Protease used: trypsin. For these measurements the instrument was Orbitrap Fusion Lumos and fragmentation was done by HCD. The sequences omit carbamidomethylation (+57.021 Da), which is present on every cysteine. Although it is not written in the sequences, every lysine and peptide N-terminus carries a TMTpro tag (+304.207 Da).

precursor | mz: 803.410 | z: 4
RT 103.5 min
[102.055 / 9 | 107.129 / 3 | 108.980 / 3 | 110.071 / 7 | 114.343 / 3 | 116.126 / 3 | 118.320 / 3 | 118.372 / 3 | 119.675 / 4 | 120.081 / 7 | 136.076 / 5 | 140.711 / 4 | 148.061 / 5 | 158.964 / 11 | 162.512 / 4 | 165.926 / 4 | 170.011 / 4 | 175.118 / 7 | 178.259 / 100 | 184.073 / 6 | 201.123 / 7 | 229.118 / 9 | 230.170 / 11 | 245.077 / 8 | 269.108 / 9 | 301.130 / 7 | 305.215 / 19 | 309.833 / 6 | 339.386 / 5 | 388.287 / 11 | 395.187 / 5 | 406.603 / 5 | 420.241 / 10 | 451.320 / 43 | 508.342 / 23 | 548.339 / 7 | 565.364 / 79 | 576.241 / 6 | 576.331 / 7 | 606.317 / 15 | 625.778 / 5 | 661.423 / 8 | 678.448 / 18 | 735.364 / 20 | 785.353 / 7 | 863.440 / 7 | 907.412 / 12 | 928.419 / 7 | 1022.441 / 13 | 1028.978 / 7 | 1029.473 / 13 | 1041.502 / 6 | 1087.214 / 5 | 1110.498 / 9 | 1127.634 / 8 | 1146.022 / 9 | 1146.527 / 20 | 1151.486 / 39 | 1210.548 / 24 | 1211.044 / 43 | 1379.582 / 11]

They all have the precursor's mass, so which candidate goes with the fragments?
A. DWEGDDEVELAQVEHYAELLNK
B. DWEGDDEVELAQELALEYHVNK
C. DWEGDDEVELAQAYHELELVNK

Choice A (DWEGDDEVELAQVEHYAELLNK).

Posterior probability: 0.99
Fragment ions: y1 at 451.320, y2 at 565.364, y3 at 678.448, b1 at 420.241, b2 at 606.317, b3 at 735.364, b5 at 907.412, b6 at 1022.441, b7 at 1151.486, b9 at 1379.582, b15²⁺ at 1028.978, b16²⁺ at 1110.498, b17²⁺ at 1146.022, b18²⁺ at 1210.548, y2-NH3 at 548.339, y3-NH3 at 661.423, internal EV-CO at 201.123, internal EV at 229.118, internal DE at 245.077, internal HY at 301.130, E immonium at 102.055, H immonium at 110.071, Y immonium at 136.076, intact tag at 305.215, b15²⁺ iso1 at 1029.473, b17²⁺ iso1 at 1146.527, b18²⁺ iso1 at 1211.044